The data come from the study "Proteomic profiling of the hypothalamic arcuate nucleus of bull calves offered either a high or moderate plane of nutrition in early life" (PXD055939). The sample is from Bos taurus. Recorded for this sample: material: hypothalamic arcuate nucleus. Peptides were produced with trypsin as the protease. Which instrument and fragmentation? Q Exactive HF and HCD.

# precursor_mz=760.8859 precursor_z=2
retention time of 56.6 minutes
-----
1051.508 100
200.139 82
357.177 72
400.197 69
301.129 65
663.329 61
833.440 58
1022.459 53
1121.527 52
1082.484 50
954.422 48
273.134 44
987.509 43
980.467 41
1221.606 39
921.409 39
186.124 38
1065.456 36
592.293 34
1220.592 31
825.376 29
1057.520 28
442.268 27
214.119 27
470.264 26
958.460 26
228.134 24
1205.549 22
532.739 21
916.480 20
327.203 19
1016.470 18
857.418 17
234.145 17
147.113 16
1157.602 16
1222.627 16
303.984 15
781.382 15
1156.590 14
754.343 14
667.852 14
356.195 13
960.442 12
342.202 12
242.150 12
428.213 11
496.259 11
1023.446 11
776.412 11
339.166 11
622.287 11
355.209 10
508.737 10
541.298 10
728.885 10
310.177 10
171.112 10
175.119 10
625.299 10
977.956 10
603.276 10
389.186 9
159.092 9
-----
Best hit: ADIGIAM(ox)GIAGSDVSK
ID confidence: 0.99
Not ruled out: none in contention
Modifications: oxidation on M7
Monoisotopic mass: 1519.7552 Da
Error: +1.3 ppm
Intensity explained: 35%
Bonds covered: 11 of 15
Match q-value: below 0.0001
Residues the ladder does not order: A1-D2, G11-V14
Fragment annotation: 147.113 -> y1 | 234.145 -> y2 | 592.293 -> y6 | 663.329 -> y7 | 776.412 -> y8 | 833.440 -> y9 | 980.467 -> y10 | 1051.508 -> y11 | 1221.606 -> y13 | 667.852 -> y14²⁺ | 357.177 -> b4 | 470.264 -> b5 | 541.298 -> b6 | 987.509 -> y11-CH4SO | 339.166 -> b4-H2O | 442.268 -> a5 | 728.885 -> p-CH4SO²⁺ | 242.150 -> int. GIA | 389.186 -> int. GIAM(ox)
Probable co-eluting peptide: NWVVTGADDM(ox)QIR [z=2] - 175.119 -> y1 | 301.129 -> b2 | 400.197 -> b3 | 921.409 -> y8 | 1022.459 -> y9 | 1121.527 -> y10 | 1220.592 -> y11